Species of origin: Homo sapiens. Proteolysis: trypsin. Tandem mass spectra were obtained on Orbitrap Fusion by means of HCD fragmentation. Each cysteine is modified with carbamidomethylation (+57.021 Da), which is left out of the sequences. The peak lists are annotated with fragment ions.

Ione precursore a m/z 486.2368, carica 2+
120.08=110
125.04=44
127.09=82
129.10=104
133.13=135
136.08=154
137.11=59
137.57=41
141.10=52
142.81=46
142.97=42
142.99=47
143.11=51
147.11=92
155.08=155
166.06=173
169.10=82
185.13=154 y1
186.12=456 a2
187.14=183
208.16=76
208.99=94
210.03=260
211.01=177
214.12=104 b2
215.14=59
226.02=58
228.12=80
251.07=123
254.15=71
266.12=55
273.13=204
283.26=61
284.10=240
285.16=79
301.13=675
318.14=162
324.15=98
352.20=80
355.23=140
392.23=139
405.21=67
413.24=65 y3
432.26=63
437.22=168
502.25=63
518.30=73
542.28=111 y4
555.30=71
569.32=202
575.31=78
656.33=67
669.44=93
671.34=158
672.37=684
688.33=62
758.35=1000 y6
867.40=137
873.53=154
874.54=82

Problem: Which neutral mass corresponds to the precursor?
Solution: By the relation M = (m/z − 1.00728) × 2, M is 970.459 Da.

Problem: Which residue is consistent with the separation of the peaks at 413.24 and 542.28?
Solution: A difference of 129.04 is observed; it matches glutamate (E), residue mass 129.04.

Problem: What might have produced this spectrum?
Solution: NVSEELDR[Label:13C(6)15N(4)] - 95%

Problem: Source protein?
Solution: Splicing factor 3B subunit 3 (SF3B3, Q15393), residues 1192 to 1199.

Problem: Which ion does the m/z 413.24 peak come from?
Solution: Ion y3 is the peak at m/z 413.24: the last 3 residues (LDR), charge 1+.

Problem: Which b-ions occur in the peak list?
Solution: b2.

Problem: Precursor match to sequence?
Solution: Theoretical m/z 486.2370; mass error -0.5 ppm.